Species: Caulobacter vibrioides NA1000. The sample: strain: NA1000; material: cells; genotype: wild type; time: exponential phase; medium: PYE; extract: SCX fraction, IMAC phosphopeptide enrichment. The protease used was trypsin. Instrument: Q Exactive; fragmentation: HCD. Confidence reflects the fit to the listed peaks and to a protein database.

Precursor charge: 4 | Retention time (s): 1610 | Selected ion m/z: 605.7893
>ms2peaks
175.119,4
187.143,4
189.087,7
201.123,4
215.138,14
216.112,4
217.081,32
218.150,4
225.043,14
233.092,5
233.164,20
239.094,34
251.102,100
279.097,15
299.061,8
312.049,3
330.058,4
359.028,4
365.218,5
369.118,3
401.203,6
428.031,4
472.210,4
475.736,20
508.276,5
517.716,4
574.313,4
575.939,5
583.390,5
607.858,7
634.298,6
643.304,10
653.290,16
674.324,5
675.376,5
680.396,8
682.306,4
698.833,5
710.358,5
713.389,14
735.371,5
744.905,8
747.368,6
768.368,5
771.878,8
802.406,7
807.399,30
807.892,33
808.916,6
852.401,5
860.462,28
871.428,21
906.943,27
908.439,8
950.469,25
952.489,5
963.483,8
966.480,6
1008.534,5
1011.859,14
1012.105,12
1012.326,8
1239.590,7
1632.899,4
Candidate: DYSEIAQAFRPGHADYAYFAK, probable
Monoisotopic mass: 2419.1233 Da; Precursor mass error: +2.0 ppm; Explained intensity: 32%; Bond coverage: 9 of 20; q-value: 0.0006; Organism: Caulobacter vibrioides; Residues whose order the peaks leave open: D1-Y2, S3-E4, F9-R10, P11-Y18, A20-K21
Fragment matches: 251.10 a(2); 807.40 y(14)++; 906.94 y(16)++; 871.43 y(15)++; 279.10 b(2); 771.88 y(13)++; 963.48 y(17)++; 1239.59 y(11); 401.20 internal SEIA; 365.22 y(3); 201.12 y(2)-NH3; 218.15 y(2)